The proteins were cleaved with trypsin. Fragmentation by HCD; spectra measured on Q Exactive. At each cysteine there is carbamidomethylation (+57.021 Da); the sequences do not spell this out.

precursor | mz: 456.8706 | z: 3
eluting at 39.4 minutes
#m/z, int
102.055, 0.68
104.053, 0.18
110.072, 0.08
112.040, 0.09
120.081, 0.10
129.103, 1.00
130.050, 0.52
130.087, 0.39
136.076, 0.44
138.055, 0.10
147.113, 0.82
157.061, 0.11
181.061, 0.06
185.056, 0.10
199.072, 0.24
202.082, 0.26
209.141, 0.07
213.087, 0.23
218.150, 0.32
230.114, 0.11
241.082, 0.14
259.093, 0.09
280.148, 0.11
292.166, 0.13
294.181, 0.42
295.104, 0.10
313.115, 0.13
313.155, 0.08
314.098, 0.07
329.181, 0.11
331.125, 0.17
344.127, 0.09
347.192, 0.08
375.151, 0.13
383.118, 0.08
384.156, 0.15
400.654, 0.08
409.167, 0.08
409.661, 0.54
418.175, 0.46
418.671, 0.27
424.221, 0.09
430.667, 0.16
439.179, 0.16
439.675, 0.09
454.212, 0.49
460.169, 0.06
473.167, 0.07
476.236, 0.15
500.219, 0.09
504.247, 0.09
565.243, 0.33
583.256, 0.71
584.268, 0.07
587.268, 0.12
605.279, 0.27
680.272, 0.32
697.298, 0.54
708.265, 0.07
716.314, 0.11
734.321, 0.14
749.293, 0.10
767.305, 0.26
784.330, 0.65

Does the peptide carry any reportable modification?
Modifications to report: none.

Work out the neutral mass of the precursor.
Evaluating 3 × (m/z − 1.00728) gives 1367.590 Da.

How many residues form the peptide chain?
It contains 11 residues.

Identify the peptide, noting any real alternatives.
1. YKPDMEEEEAK [0.99]

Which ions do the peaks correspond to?
102.06 → imm. E
104.05 → imm. M
129.10 → y1-H2O
130.09 → y1-NH3
136.08 → imm. Y
147.11 → y1
218.15 → y2
292.17 → b2
329.18 → y3-H2O
344.13 → int(PDM)
347.19 → y3
473.17 → int(PDME)
476.24 → y4
504.25 → b4
587.27 → y5-H2O
605.28 → y5
716.31 → y6-H2O
734.32 → y6

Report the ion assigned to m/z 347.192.
The signal at m/z 347.192 is annotated y3: the last 3 residues (EAK), charge 1+.

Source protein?
Proteasome subunit beta (cpsmb7, Q7ZT63, Gallus gallus), residues 185 to 195.

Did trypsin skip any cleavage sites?
None present.